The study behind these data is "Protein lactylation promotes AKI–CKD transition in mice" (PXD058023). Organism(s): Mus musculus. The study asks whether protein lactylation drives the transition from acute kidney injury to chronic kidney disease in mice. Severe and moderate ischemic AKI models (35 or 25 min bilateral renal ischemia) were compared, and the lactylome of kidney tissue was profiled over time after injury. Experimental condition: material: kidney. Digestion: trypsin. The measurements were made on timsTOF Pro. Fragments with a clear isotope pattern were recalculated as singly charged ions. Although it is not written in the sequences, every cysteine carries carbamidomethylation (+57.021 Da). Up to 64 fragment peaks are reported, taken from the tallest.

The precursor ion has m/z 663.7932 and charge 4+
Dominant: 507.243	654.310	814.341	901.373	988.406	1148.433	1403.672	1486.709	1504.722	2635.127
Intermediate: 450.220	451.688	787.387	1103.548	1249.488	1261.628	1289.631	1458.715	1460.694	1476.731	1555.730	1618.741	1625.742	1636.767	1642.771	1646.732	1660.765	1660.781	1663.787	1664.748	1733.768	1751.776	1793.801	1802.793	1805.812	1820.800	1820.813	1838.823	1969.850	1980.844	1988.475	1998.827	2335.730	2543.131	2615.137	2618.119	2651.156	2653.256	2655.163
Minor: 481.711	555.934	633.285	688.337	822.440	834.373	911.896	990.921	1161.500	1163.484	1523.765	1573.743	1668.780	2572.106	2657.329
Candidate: LK(+86.04)DELHHSGWNTCSSCFGDSTK (prob. 0.90)
Modified residues: hydroxyisobutyrylation on K2
Elemental formula: C111H166N32O40S2
Calculated mass: 2651.1381 Da
Matched intensity: 70%
Observed mass: 2651.144 Da
Termini: one end was not made by the enzyme
Stretches of unproven order: L1-H6, H7-G9, D19-K22
Peak annotations: 1504.72 is b12; 1403.67 is b11; 654.31 is y6; 988.41 is y9; 814.34 is y7; 901.37 is y8; 1486.71 is b12-H2O; 507.24 is y5; 1148.43 is y10; 1289.63 is b10; 1664.75 is b13; 1838.82 is b15; 1751.78 is b14; 1733.77 is b14-H2O; 1820.80 is b15-H2O; 1980.84 is b16-H2O; 1103.55 is b9; 1249.49 is y11; 1261.63 is a10; 1998.83 is b16; 450.22 is y4; 1646.73 is b13-H2O; 1476.73 is a12; 990.92 is b16-H2O(2+); 822.44 is b6